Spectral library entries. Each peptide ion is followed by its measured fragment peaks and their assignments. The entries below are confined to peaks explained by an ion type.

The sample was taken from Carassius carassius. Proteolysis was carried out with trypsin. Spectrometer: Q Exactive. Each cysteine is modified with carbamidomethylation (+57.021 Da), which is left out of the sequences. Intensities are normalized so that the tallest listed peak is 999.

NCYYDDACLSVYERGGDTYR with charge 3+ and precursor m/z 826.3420
175.119 Th, 36 (y1)
247.085 Th, 18 (a2)
258.055 Th, 14 (b2-NH3)
275.080 Th, 148 (b2)
438.146 Th, 79 (b3)
439.230 Th, 86 (y3)
558.755 Th, 38 (y9++)
650.293 Th, 15 (y6-H2O)
651.799 Th, 18 (y11++)
708.347 Th, 24 (y12++)
881.397 Th, 129 (y15++)
938.905 Th, 45 (y16++)
1011.925 Th, 21 (y17-NH3++)
1020.439 Th, 60 (y17++)
1093.455 Th, 20 (y18-NH3++)
1101.970 Th, 79 (y18++)
1575.709 Th, 148 (y13)
1646.754 Th, 334 (y14)
1876.802 Th, 599 (y16)
2039.870 Th, 999 (y17)
2202.932 Th, 824 (y18)
Match probability: 99%